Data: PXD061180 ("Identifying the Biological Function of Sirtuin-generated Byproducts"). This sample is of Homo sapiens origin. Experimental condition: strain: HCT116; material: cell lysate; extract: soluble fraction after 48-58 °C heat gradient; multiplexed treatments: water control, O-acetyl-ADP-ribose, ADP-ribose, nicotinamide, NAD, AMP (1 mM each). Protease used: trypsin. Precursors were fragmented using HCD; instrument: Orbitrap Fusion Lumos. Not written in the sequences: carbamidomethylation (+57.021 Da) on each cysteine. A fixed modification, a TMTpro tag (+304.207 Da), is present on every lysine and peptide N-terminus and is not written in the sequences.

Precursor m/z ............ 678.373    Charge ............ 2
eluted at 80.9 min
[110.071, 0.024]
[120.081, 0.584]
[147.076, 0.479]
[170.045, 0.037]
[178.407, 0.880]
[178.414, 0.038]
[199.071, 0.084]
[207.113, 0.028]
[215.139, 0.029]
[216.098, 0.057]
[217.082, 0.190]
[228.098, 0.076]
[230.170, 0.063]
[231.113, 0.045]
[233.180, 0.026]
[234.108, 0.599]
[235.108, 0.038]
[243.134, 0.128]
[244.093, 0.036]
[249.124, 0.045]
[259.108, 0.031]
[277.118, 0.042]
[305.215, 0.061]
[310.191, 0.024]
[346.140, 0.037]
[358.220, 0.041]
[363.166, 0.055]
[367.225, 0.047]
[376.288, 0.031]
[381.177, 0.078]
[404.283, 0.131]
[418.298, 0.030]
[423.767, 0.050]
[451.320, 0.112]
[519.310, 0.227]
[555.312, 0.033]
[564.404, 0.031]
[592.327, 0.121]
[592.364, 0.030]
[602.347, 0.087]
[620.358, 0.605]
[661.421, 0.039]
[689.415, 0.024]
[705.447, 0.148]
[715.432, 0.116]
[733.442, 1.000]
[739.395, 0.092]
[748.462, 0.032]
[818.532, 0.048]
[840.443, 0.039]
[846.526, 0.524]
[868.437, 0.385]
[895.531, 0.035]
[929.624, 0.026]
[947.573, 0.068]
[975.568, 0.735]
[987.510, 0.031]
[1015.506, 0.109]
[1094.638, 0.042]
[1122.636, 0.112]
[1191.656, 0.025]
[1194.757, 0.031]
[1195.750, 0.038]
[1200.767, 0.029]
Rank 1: VDTILEFSQ
Probability: 99%
Mods: only the fixed ones | Monoisotopic mass: 1354.7305 Da | Cleavages seen: 8 of 8 | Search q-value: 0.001 | Protein: Exportin-1 (XPO1, O14980) | Location: 63-71
Marked peaks: 120.081 = imm. F, 147.076 = y1, 207.113 = int. FS-CO, 215.139 = int. TI, 216.098 = y2-H2O, 217.082 = y2-NH3, 234.108 = y2, 235.108 = int. FS, 243.134 = int. LE, 249.124 = int. EF-CO, 259.108 = int. EF-H2O, 277.118 = int. EF, 305.215 = intact tag, 363.166 = y3-H2O, 376.288 = a1, 381.177 = y3, 404.283 = b1, 519.310 = b2, 592.364 = a3, 602.347 = b3-H2O, 620.358 = b3, 705.447 = a4, 715.432 = b4-H2O, 733.442 = b4, 818.532 = a5, 846.526 = b5, 947.573 = a6, 975.568 = b6, 1094.638 = a7, 1122.636 = b7, 1191.656 = b8-H2O